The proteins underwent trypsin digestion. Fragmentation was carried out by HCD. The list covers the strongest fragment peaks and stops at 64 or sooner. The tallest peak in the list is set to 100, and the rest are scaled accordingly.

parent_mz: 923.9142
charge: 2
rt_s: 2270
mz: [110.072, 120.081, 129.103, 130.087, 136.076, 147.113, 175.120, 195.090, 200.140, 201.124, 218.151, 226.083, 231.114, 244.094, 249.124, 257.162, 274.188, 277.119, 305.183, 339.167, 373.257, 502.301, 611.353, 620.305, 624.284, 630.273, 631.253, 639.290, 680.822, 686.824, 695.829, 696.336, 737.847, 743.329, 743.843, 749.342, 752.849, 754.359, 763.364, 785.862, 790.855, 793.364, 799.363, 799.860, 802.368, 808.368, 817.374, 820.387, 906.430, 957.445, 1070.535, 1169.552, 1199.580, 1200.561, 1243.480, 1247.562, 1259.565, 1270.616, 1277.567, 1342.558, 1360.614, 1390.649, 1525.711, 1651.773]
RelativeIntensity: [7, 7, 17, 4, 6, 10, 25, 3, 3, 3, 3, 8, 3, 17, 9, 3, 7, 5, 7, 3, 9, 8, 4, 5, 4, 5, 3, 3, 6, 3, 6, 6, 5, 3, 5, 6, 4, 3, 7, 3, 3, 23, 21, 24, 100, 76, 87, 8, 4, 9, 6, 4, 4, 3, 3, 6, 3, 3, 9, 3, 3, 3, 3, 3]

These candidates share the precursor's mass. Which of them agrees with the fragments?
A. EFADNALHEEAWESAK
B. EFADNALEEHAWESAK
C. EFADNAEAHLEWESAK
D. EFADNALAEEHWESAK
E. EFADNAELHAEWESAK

It is E, EFADNAELHAEWESAK.

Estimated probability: 0.99
Labelled peaks:
110.072 imm. H
120.081 imm. F
129.103 y1-H2O
130.087 y1-NH3
147.113 y1
200.140 y2-H2O
201.124 y2-NH3
218.151 y2
249.124 a2
277.119 b2
305.183 y3
620.305 y5
749.342 y6
785.862 y14++
802.368 y7-H2O
820.387 y7
957.445 y8
1070.535 y9
1199.580 y10
1270.616 y11